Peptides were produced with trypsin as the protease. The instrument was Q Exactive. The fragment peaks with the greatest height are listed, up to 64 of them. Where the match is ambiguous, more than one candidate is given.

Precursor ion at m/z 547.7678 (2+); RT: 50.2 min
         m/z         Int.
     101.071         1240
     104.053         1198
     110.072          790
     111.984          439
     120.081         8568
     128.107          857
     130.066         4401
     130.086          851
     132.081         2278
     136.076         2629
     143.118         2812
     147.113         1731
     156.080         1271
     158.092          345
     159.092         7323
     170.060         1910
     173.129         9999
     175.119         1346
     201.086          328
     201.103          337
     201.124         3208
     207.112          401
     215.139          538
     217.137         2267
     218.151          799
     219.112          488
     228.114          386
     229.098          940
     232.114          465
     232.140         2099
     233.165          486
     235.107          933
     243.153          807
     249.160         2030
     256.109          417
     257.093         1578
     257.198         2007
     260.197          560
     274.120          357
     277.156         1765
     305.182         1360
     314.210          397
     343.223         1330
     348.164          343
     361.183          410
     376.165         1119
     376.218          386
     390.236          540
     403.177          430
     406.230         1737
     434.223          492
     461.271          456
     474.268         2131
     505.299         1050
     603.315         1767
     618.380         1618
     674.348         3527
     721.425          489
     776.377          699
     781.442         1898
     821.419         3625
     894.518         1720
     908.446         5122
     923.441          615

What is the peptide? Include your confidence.
WSFAEIEGR
Match confidence: secure, 99%

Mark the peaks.
imm(F) = 120.08, y1-NH3 = 158.09, imm(W) = 159.09, y1 = 175.12, y2 = 232.14, b2-H2O = 256.11, b2 = 274.12, y3 = 361.18, b3-H2O = 403.18, y4 = 474.27, y5 = 603.32, y6 = 674.35, y7 = 821.42, y8 = 908.45
Likely also present: SILYLVTSAK, 2+, precursor 547.83. Ions: y1 = 147.11, b2 = 201.12, y2 = 218.15, y3 = 305.18, b3 = 314.21, y4 = 406.23, y5 = 505.30, y6 = 618.38, y7 = 781.44